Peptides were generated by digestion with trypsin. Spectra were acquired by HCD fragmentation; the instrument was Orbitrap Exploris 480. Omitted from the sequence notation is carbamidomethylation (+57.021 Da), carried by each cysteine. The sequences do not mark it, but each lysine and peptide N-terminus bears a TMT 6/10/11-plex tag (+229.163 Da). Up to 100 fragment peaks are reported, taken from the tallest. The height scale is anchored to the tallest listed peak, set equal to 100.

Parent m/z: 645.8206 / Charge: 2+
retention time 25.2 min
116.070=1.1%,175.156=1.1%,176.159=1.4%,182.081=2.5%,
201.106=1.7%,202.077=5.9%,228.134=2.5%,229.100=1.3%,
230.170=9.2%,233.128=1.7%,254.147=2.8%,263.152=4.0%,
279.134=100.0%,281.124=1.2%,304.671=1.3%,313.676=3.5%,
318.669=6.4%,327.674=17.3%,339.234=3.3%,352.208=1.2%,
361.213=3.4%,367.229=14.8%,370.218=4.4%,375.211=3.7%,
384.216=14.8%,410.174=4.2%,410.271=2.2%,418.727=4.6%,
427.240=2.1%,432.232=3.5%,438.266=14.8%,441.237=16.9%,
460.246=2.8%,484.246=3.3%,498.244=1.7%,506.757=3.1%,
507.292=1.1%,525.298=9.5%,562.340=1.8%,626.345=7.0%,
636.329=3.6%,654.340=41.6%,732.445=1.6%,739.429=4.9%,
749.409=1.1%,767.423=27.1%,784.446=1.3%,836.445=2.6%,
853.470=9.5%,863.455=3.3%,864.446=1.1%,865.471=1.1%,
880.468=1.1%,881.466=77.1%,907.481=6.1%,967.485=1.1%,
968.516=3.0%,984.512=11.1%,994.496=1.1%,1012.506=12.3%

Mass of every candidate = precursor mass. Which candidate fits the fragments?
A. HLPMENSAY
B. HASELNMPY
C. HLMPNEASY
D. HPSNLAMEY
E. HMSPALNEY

B - HASELNMPY.

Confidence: 0.99
Identified fragments:
182.081: y1
279.134: y2
410.174: y3
367.229: b1
438.266: b2
525.298: b3
654.340: b4
327.674: b4++
767.423: b5
384.216: b5++
881.466: b6
441.237: b6++
1012.506: b7
506.757: b7++
507.292: b3-H2O
636.329: b4-H2O
318.669: b4-H2O++
749.409: b5-H2O
375.211: b5-H2O++
863.455: b6-H2O
864.446: b6-NH3
432.232: b6-H2O++
994.496: b7-H2O
498.244: b7-NH3++
339.234: a1
410.271: a2
626.345: a4
739.429: a5
853.470: a6
984.512: a7
201.106: internal MP-CO
228.134: internal LN
229.100: internal MP
230.170: cleaved tag